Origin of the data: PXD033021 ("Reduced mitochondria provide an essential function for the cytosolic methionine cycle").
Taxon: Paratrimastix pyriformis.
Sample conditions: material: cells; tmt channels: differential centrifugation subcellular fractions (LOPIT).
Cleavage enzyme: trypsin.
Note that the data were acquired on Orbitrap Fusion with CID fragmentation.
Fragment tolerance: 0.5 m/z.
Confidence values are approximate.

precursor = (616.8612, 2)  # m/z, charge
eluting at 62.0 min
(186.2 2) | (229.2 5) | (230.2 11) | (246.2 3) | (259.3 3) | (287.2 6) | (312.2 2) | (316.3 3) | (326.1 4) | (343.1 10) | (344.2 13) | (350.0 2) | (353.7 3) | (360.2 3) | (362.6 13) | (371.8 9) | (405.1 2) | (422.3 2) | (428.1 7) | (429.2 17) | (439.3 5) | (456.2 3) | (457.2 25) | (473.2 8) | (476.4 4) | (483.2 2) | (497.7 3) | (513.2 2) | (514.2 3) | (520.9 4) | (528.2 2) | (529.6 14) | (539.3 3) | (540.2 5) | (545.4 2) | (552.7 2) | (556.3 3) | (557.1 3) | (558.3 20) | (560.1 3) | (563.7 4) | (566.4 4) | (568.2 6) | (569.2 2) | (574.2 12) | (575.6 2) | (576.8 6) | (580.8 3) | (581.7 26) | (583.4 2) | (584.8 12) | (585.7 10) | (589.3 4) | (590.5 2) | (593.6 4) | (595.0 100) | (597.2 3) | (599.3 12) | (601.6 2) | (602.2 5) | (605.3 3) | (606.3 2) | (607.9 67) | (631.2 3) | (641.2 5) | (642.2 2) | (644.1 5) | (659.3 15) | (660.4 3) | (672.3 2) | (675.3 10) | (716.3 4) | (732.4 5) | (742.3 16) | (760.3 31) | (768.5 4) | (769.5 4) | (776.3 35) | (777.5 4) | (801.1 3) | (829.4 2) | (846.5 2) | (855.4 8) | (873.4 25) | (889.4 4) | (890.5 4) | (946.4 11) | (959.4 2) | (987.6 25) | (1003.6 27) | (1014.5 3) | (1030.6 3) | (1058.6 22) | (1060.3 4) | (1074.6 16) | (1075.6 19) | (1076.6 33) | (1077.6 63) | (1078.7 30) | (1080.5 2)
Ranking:
1. (+229.16)-GGITTTLNAR [99%]
Mods: a TMT 6/10/11-plex tag on the N-terminus
Chemical formula: C49[13C]4H94N15[15N]O17
Theoretical neutral mass: 1231.7087 Da
Share of listed intensity explained: 42%
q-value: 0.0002
Protein: DNA helicase (PAPYR_6963, A0ABQ8UJ77)
Protein positions: 414-423
Species: Paratrimastix pyriformis
Identified fragments: {"607.9": "precursor-H2O++", "776.3": "y7+", "760.3": "b6+", "873.4": "b7+", "457.2": "b3+", "987.6": "b8+", "1058.6": "b9+", "558.3": "b4+", "429.2": "a3+", "742.3": "b6-H2O+", "659.3": "b5+", "344.2": "b2+", "574.2": "y5+", "946.4": "y9+", "675.3": "y6+", "343.1": "y3-NH3+", "473.2": "y4+", "855.4": "b7-H2O+", "287.2": "b1+", "732.4": "a6+", "439.3": "b3-H2O+", "889.4": "y8+", "326.1": "b2-H2O+", "1030.6": "a9+", "360.2": "y3+", "556.3": "y5-H2O+", "660.4": "b5+ M+1", "246.2": "y2+", "456.2": "y4-NH3+"}